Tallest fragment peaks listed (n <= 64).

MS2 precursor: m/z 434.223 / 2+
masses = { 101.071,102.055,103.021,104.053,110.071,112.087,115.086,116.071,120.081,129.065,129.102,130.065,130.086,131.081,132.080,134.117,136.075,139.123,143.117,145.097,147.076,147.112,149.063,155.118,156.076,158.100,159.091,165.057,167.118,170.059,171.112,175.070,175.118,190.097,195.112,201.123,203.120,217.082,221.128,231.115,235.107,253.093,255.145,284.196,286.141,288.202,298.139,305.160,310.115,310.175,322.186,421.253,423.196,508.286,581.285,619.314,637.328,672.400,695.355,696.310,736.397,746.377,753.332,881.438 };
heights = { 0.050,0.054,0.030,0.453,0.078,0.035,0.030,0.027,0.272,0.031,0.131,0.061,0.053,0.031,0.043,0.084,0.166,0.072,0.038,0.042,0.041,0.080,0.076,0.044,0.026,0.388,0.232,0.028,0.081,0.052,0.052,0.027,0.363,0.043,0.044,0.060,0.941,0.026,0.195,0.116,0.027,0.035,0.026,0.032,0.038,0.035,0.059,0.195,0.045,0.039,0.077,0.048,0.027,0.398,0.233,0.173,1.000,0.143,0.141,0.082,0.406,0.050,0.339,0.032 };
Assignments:
ion	m/z
y1	175.118
y2	322.186
y3	421.253
y4	508.286
y5	637.328
y6	736.397
b2	231.115
y2-17	305.160
y5-18	619.314
a2	203.120
internal-ES	217.082
immonium E	102.055
immonium M	104.053
immonium R-17	112.087
immonium F	120.081
Best hit: MVESVFR
Assignment confidence: near certain
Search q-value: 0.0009; Organism: Homo sapiens; Precursor neutral mass: 866.431 Da; Order not shown by the fragments: none

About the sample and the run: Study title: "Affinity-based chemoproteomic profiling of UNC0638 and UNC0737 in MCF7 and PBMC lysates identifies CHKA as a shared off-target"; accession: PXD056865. Sample source (organism): Homo sapiens. Protease: trypsin. The spectra were recorded on Q Exactive. Fragment peaks have been charge-reduced to 1+ wherever their charge could be determined.